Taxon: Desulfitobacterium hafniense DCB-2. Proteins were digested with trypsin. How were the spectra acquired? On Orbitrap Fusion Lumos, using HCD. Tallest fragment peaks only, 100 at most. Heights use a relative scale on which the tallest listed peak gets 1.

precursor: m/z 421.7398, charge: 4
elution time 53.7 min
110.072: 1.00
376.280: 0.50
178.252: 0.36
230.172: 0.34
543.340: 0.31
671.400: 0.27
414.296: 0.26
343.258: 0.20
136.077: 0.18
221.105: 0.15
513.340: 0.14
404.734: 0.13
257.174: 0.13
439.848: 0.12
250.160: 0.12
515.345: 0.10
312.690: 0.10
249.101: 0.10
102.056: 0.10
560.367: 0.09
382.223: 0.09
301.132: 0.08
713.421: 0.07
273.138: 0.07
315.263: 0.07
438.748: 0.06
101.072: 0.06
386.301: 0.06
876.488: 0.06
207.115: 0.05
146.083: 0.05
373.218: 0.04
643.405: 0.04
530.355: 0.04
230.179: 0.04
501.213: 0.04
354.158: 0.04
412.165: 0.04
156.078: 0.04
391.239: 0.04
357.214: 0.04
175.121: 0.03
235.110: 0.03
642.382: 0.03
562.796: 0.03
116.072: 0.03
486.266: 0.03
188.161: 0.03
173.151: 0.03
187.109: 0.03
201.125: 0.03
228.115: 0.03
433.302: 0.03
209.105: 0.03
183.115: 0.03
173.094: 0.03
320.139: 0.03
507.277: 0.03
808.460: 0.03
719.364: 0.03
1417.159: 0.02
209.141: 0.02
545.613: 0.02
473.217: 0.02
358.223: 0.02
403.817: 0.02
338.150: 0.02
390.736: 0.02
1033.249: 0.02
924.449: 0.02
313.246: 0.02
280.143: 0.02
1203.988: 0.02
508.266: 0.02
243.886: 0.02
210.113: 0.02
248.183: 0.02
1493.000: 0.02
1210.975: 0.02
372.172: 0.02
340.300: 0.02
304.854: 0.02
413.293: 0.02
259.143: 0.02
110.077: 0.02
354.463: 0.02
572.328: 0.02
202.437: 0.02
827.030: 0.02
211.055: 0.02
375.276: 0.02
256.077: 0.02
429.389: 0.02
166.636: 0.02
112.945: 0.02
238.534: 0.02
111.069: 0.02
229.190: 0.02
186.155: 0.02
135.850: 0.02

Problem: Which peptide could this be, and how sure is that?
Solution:
  (tmt)-LAEQHYAEHK(tmt) - 0.99

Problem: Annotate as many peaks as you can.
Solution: 101.072 = immonium Q, 102.056 = immonium E, 110.072 = immonium H, 136.077 = immonium Y, 207.115 = int. YA-CO, 230.172 = tag ion, 235.110 = int. YA, 257.174 = y2(2+), 273.138 = int. HY-CO, 301.132 = int. HY, 312.690 = y3-H2O(2+), 315.263 = a1, 320.139 = int. AEH-H2O, 338.150 = int. AEH, 343.258 = b1, 357.214 = y4(2+), 372.172 = int. HYA, 376.280 = y1, 386.301 = a2, 404.734 = b5(2+), 414.296 = b2, 438.748 = y5(2+), 486.266 = b6(2+), 501.213 = int. HYAE, 507.277 = y6(2+), 513.340 = y2, 515.345 = a3, 543.340 = b3, 562.796 = y7-NH3(2+), 642.382 = y3, 643.405 = a4, 671.400 = b4, 713.421 = y4, 808.460 = b5, 876.488 = y5

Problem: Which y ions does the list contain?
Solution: y1, y2, y3, y4, y5 and y6.

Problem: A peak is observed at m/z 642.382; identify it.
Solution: At m/z 642.382: y3, corresponding to the last 3 residues (EHK), charge 1+.